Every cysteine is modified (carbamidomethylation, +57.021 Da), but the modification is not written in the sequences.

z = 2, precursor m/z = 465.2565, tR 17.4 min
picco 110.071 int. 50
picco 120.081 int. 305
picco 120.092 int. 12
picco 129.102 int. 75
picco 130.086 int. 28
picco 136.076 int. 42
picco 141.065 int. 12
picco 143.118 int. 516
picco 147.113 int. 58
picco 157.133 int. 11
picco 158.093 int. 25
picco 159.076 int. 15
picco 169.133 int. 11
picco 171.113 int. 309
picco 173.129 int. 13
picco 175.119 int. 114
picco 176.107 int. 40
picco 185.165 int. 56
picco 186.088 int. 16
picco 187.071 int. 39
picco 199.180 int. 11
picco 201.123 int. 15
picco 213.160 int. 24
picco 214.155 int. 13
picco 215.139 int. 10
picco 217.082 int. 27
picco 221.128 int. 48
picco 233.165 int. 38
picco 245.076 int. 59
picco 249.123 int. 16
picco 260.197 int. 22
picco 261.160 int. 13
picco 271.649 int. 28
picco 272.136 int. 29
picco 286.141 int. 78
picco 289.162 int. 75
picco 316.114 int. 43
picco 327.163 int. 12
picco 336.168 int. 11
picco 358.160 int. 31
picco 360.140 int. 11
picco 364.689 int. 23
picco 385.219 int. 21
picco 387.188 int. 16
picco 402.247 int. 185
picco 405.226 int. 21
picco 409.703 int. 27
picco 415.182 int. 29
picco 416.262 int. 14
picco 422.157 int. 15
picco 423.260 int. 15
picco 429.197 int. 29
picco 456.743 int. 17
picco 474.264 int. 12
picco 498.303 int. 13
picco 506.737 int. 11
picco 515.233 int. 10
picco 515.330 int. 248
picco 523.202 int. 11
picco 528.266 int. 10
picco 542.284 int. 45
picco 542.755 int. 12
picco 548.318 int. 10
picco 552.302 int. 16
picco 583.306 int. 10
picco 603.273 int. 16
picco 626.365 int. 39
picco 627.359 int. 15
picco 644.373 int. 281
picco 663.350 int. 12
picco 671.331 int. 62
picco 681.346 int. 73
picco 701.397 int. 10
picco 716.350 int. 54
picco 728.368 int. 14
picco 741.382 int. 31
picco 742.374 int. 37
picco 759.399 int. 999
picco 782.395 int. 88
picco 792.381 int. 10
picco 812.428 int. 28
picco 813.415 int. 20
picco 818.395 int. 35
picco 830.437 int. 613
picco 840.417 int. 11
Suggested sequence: VADELLNR
Confidence: secure
Elemental formula: C39H68N12O14
Calculated mass: 928.4978 Da
Backbone bonds with an ion: 7 of 7
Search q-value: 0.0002
Precursor neutral mass: 928.498 Da
Peak assignments: 175.12 -> y1 | 289.16 -> y2 | 402.25 -> y3 | 515.33 -> y4 | 644.37 -> y5 | 759.40 -> y6 | 830.44 -> y7 | 171.11 -> b2 | 286.14 -> b3 | 415.18 -> b4 | 528.27 -> b5 | 158.09 -> y1-NH3 | 272.14 -> y2-NH3 | 385.22 -> y3-NH3 | 498.30 -> y4-NH3 | 626.37 -> y5-H2O | 741.38 -> y6-H2O | 742.37 -> y6-NH3 | 812.43 -> y7-H2O | 813.42 -> y7-NH3 | 143.12 -> a2 | 387.19 -> a4 | 456.74 -> parent-NH3 2+ | 159.08 -> internal-AD-CO | 187.07 -> internal-AD | 217.08 -> internal-DE-CO | 245.08 -> internal-DE | 316.11 -> internal-ADE | 358.16 -> internal-DEL | 429.20 -> internal-ADEL

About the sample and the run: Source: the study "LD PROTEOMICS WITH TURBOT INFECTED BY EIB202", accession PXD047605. The sample is from Scophthalmus maximus. The sample: material: liver lipid droplets; time: 48 hours post-injection; treatment: PBS injection (control). Proteins were digested with trypsin. The instrument in this experiment was Q Exactive HF; ions were fragmented by HCD.